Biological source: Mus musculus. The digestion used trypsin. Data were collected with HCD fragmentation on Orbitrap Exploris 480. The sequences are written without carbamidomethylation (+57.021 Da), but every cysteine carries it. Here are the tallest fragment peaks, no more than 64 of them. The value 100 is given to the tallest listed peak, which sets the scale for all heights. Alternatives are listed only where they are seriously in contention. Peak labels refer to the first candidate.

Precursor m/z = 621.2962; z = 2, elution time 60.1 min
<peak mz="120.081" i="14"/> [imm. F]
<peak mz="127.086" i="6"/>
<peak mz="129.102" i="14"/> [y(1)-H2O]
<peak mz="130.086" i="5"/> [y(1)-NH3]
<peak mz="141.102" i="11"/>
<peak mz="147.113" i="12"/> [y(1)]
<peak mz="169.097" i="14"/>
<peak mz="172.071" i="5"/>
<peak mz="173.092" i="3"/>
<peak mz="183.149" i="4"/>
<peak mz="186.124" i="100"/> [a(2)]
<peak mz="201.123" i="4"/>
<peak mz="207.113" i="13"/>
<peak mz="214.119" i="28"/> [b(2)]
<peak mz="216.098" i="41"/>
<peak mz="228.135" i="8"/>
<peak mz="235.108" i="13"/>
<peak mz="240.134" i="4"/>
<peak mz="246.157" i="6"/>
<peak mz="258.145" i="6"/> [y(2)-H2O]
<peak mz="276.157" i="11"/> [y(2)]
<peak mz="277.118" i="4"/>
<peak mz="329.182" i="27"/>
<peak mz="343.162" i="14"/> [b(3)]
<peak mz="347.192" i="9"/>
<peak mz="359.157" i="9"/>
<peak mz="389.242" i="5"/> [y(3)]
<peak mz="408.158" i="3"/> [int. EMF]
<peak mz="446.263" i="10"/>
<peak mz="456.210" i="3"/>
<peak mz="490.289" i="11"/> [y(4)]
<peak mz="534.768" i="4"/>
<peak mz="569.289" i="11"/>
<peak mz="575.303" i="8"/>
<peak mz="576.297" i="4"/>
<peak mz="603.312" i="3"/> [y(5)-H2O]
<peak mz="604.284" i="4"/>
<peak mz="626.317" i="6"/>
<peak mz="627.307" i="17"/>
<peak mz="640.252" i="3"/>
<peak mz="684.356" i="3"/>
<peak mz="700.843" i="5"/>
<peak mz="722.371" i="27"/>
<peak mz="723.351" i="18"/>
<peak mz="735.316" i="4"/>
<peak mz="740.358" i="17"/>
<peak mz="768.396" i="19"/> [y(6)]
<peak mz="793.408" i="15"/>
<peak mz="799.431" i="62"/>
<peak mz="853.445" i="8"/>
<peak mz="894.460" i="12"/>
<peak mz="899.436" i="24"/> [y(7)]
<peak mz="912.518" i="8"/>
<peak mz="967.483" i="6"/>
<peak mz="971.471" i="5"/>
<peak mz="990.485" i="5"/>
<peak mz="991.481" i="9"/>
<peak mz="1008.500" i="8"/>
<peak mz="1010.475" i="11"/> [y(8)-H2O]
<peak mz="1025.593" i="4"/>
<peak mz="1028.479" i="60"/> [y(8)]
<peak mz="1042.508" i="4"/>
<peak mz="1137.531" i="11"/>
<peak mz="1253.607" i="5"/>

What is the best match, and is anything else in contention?
* NVEMFMTIEK [very likely, 90%]
Likely also present: KDDPIGNLNTAFEVAEK (3+), giving y(3) 347.192, b(3) 359.157, y(4) 446.263, b(4) 456.210, y(5) 575.303, b(6) 626.317, y(6) 722.371, b(7) 740.358, y(7) 793.408, b(8) 853.445, y(8) 894.460, b(9) 967.483, y(9) 1008.500